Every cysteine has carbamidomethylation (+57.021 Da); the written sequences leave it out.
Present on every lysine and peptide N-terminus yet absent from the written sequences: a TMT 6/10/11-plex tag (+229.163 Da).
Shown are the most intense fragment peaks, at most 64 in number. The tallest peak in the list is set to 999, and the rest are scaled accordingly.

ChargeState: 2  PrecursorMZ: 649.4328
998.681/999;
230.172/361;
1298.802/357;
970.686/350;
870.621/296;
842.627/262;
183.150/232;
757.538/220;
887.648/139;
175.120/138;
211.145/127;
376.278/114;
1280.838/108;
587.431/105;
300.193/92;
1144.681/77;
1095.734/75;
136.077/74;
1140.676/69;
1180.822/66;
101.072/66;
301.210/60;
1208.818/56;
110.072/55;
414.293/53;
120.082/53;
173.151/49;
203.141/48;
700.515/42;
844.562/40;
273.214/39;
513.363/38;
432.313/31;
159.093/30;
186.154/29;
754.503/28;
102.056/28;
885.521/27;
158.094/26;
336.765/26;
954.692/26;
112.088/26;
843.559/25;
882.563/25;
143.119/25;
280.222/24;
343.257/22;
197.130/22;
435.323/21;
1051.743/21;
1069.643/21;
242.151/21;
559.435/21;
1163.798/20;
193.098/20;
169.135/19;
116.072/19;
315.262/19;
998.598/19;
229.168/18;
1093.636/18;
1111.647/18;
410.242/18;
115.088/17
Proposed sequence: KLGLQPIA
Confidence: near certain, 99%
Explained intensity: 55% | Cleavages seen: 7 of 7 | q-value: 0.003 | Protein match: Acetyl-CoA C-acyltransferase (H16_A0170, Q0KF99) | Position in protein: 266-273 | Species: Cupriavidus necator | Observed mass: 1296.851 Da | Peptide ends: one end was not made by the enzyme | Order not shown by the fragments: none
Fragment ions: imm Q 101.072, y2 203.141, cleaved tag 230.172, y3 300.193, y4-H2O 410.242, a1 559.435, b1 587.431, b2 700.515, b3 757.538, a4 842.627, b4 870.621, a5 970.686, b5 998.681, b6 1095.734, a7 1180.822, b7 1208.818

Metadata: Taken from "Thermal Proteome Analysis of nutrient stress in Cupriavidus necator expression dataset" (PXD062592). This sample is of Cupriavidus necator H16 origin. The sample: strain: H16; material: cells. Digestion was done with trypsin. Recorded on Q Exactive. These are deconvoluted peaks, so an ion of higher charge, the precursor included, can appear at its 1+ m/z.